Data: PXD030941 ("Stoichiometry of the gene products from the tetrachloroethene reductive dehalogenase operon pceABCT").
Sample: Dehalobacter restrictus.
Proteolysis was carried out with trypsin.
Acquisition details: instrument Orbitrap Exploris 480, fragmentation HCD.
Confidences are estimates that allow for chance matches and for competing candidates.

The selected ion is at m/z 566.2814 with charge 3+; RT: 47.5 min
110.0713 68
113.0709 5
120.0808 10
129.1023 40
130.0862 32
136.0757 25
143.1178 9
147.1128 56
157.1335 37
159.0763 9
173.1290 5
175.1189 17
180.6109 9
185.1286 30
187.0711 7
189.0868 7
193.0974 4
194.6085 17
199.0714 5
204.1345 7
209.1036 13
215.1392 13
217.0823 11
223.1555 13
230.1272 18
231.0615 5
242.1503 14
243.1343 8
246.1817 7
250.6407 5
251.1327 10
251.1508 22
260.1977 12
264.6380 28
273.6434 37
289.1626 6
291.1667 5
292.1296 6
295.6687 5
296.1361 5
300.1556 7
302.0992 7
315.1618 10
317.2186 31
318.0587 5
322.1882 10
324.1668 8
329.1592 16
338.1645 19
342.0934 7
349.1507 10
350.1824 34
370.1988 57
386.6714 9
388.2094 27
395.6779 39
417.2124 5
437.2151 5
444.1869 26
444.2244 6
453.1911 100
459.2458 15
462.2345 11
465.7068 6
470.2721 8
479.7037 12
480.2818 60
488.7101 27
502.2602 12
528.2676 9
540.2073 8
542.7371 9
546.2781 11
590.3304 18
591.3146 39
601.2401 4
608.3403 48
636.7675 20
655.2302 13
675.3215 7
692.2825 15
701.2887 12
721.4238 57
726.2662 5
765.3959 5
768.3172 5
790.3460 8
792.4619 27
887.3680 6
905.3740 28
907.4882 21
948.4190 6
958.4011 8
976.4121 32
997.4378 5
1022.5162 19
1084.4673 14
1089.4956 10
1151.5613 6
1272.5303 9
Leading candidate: HIHASEDDALQYGIK
Assignment confidence: 0.99
Mods: none
Elemental formula: C74H113N21O25
Share of listed intensity explained: 79%
Bonds covered: 13 of 14
Protein match: Phosphate propanoyltransferase (pduL, A0A857DK33)
Protein positions: 123-137
Protein's organism: Dehalobacter restrictus
Residues the ladder does not order: H1-I2
Peak assignments:
110.0713 immonium H
129.1023 y1-H2O
130.0862 y1-NH3
136.0757 immonium Y
147.1128 y1
157.1335 internal AL-CO
159.0763 internal AS
185.1286 internal AL
187.0711 internal DA
189.0868 internal SE-CO
194.6085 b3++
199.0714 internal SE-H2O
209.1036 internal HA
217.0823 internal SE
223.1555 a2
230.1272 b4++
231.0615 internal DD
242.1503 internal LQ
251.1508 b2
260.1977 y2
264.6380 b5-H2O++
273.6434 b5++
292.1296 internal QY
296.1361 internal HAS
300.1556 internal DAL
302.0992 internal DDA
317.2186 y3
322.1882 internal IHA
329.1592 b6-H2O++
338.1645 b6++
349.1507 internal QYG
370.1988 b3-H2O
386.6714 b7-H2O++
388.2094 b3
395.6779 b7++
437.2151 y12+++
444.1869 b8-H2O++
453.1911 b8++
459.2458 b4
462.2345 internal LQYG
479.7037 b9-H2O++
480.2818 y4
488.7101 b9++
528.2676 b5-H2O
546.2781 b5
591.3146 y5-NH3
608.3403 y5
675.3215 b6
721.4238 y6
790.3460 b7
792.4619 y7
887.3680 b8-H2O
905.3740 b8
907.4882 y8
948.4190 a9
958.4011 b9-H2O
976.4121 b9
1022.5162 y9
1089.4956 b10
1151.5613 y10